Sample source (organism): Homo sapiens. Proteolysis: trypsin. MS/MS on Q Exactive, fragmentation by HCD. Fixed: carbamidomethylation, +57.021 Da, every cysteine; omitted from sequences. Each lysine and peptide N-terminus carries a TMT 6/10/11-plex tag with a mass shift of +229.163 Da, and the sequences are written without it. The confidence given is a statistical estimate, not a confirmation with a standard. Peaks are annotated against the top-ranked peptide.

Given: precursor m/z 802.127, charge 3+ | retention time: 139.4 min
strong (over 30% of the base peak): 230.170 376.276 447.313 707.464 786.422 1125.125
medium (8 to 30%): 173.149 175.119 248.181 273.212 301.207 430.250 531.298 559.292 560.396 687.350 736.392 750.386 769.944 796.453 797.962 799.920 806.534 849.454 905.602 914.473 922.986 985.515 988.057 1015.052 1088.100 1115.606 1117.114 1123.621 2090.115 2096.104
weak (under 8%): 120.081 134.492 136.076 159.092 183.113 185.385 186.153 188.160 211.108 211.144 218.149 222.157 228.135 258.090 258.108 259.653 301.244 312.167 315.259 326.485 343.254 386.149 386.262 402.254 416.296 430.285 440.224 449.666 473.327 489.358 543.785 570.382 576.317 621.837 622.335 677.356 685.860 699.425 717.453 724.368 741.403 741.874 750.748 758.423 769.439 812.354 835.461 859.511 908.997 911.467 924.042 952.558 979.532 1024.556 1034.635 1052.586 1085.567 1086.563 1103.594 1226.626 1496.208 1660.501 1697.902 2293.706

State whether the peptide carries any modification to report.
No, there is none to report.

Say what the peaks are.
y1+ (376.276) | y2+ (447.313) | y3+ (560.396) | y4+ (707.464) | y5+ (806.534) | y6+ (905.602) | y7+ (1034.635) | y13++ (859.511) | y15++ (988.057) | y16++ (1052.586) | b1+ (301.207) | b2+ (430.250) | b3+ (559.292) | b4+ (687.350) | b5+ (786.422) | b6+ (914.473) | b7+ (985.515) | b8+ (1086.563) | b9++ (621.837) | b10++ (685.860) | b11++ (750.386) | b12++ (799.920) | b13+ (1697.902) | b13++ (849.454) | b14++ (922.986) | b15++ (979.532) | b16++ (1015.052) | y2-NH3+ (430.285) | b10-NH3++ (677.356) | b11-NH3++ (741.874) | a1+ (273.212) | a2+ (402.254) | a3+ (531.298) | a5+ (758.423) | p-NH3+++ (796.453) | QV internal (228.135) | EQ internal (258.108) | Imm-F (120.081) | tag ion (230.170) | b9++ isotope (622.335)

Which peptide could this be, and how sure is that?
AEEQVQATRQEVVFLAK - 99%

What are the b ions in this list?
b1, b2, b3, b4, b5, b6, b7, b8, b9, b10, b11, b12, b13, b14, b15 and b16.